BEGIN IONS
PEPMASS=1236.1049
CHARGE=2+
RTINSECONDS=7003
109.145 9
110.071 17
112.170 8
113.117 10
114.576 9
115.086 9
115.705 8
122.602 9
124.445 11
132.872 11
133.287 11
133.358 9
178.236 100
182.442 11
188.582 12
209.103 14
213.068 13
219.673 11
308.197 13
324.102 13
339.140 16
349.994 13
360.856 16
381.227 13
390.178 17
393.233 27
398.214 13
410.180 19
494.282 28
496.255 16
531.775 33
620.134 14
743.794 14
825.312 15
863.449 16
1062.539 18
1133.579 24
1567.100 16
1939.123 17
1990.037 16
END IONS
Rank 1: (+229.16)-YTPSGQAGAAASESLFISNHAY
Probability: 90%
Mods: a TMT 6/10/11-plex tag on the N-terminus | Molecular formula: C107[13C]4H164N27[15N]O36 | Monoisotopic mass: 2470.1968 Da | Intensity explained: 27% | Bonds covered: 6 of 21 | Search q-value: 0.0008 | Protein match: Fructose-bisphosphate aldolase (ALDOA, A0ABI7ZTN8) | Protein positions: 422-443 | Taxon: Felis catus
Fragment matches: 110.07 imm H | 339.14 int SNH | 390.18 y3 | 393.23 b1 | 410.18 int SNHA | 494.28 b2 | 863.45 b6 | 1062.54 b9 | 1133.58 b10

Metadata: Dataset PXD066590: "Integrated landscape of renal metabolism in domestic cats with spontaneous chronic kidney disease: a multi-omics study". In terms of species, the sample is from Felis catus. Sample details: material: kidney medulla. Peptides were produced with trypsin as the protease. Acquisition was done on Orbitrap Fusion Lumos.